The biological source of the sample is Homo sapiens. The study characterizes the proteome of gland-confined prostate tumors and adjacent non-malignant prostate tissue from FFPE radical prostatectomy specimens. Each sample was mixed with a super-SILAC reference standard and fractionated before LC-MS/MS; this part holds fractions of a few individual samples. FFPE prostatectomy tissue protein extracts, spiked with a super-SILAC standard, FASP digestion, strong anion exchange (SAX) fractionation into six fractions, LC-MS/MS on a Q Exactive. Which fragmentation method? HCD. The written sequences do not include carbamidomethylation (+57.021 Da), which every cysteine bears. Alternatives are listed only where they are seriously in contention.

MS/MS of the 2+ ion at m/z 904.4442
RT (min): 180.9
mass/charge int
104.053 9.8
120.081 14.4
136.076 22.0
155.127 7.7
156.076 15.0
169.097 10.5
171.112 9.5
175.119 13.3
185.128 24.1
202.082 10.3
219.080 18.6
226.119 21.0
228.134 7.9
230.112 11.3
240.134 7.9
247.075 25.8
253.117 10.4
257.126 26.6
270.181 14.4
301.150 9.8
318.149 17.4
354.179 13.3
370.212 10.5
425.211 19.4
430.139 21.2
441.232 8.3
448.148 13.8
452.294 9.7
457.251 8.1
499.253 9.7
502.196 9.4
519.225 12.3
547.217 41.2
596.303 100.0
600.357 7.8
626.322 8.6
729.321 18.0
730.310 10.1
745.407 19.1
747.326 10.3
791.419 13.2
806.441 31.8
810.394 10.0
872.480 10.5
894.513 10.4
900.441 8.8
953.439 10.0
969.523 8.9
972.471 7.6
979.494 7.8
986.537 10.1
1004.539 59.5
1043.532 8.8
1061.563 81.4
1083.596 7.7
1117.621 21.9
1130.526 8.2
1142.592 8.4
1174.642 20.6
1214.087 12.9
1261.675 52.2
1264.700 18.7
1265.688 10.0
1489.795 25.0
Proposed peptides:
  DMSNVSLGPTPIPELTH, probability 0.99
Modified residues: none; Precursor mass error: -4.6 ppm; Precursor neutral mass: 1806.874 Da; Order not shown by the fragments: D1-M2, S3-N4, P9-T10, P11-I12
Peak labels: 596.303 is y5 | 1061.563 is y10 | 1004.539 is y9 | 1261.675 is y12 | 547.217 is b5 | 806.441 is y7 | 257.126 is y2 | 247.075 is b2 | 430.139 is b4-H2O | 1174.642 is y11 | 219.080 is a2 | 729.321 is b7-H2O | 156.076 is y1 | 448.148 is b4 | 519.225 is a5 | 370.212 is y3 | 202.082 is internal SN | 747.326 is b7 | 730.310 is b7-NH3 | 986.537 is y9-H2O | 301.150 is internal SNV | 104.053 is Imm-M | 499.253 is y4 | 171.112 is internal LG | 441.232 is internal PELT